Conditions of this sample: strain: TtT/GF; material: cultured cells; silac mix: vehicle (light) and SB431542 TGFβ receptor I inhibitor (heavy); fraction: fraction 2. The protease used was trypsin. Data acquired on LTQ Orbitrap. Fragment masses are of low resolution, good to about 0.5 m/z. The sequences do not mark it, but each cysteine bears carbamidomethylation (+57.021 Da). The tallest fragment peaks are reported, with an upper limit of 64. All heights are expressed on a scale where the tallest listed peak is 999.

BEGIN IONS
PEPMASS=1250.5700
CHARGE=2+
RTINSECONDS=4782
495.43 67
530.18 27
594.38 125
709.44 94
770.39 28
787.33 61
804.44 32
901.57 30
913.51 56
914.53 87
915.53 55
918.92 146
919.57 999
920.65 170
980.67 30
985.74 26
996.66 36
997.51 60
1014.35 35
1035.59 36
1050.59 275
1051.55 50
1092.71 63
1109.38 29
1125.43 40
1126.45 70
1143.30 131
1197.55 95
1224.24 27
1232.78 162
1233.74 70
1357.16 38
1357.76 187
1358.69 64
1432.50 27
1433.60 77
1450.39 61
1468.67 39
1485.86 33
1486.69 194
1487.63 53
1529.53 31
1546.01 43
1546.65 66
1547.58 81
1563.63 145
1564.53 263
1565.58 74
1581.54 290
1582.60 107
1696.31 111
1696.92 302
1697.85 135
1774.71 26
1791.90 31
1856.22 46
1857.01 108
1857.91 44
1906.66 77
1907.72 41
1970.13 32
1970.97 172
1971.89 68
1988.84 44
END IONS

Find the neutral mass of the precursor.
That works out to 2499.125 Da: (m/z − 1.00728) × 2.

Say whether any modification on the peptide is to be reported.
Modified: yes (a heavy SILAC label on R21).

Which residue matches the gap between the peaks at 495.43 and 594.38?
The gap comes to 98.95. The residue that fits is valine (V), residue mass 99.07.

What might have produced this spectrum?
TNTNVNCPIECFMPLDVQADR(+6.02)
Chance of being right: 99%

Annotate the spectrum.
919.57 y8; 1696.92 y14; 1581.54 b13; 1050.59 y9; 1564.53 b13-NH3; 1486.69 y12; 1357.76 y11; 1970.97 y16; 920.65 y8 iso1; 1563.63 b13-H2O; 1697.85 y14 iso1; 1143.30 y19^2; 594.38 y5; 1857.01 y15; 1582.60 b13 iso1; 1197.55 y10; 709.44 y6; 1433.60 b12-NH3; 1565.58 b13-NH3 iso1; 1126.45 b10-NH3; 1971.89 y16 iso1; 495.43 y4; 1358.69 y11 iso1; 1092.71 y18^2; 787.33 b7-NH3; 997.51 b9-NH3; 1487.63 y12 iso1; 1051.55 y9 iso1; 1857.91 y15 iso1; 1988.84 b17-NH3; 1125.43 b10-H2O; 1468.67 y12-H2O; 1035.59 y17^2; 996.66 b9-H2O; 1014.35 b9; 1791.90 b15; 530.18 b5; 1432.50 b12-H2O; 1774.71 b15-NH3

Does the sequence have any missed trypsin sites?
Count: 0.

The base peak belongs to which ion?
m/z 919.57, ion y8, the last 8 residues (PLDVQADR), charge 1+.

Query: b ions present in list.
b5, b9, b13 and b15.